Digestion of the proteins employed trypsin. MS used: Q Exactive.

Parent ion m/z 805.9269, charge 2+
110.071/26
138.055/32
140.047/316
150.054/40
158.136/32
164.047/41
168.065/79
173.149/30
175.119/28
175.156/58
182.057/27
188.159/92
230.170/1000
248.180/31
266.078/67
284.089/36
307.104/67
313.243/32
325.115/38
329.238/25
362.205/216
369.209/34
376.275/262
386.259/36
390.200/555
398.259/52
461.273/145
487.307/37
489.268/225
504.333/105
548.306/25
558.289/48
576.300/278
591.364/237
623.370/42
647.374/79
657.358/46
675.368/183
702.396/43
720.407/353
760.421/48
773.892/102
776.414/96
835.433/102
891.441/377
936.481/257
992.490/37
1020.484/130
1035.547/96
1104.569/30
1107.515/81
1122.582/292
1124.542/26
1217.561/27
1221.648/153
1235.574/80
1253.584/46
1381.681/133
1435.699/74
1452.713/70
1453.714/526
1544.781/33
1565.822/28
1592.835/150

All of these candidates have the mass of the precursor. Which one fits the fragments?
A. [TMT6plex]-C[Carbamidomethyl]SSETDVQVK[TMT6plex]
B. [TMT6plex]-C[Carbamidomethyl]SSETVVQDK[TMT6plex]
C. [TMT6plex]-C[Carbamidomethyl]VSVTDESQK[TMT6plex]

Chosen: C ([TMT6plex]-C[Carbamidomethyl]VSVTDESQK[TMT6plex]). Matched b and y ions stand at 4 for A, 5 for B and 18 for C.

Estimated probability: 0.99
Peak assignments: {"whole tag": 230.170, "a1": 362.205, "y1": 376.275, "b1": 390.200, "a2": 461.273, "y2-NH3": 487.307, "b2": 489.268, "y2": 504.333, "a3": 548.306, "b3-H2O": 558.289, "b3": 576.300, "y3": 591.364, "a4": 647.374, "b4-H2O": 657.358, "b4": 675.368, "y4-H2O": 702.396, "y4": 720.407, "b5": 776.414, "y5": 835.433, "b6": 891.441, "y6": 936.481, "a7": 992.490, "b7": 1020.484, "y7": 1035.547, "y8-H2O": 1104.569, "b8": 1107.515, "y8": 1122.582, "b9-H2O": 1217.561, "y9": 1221.648, "b9": 1235.574}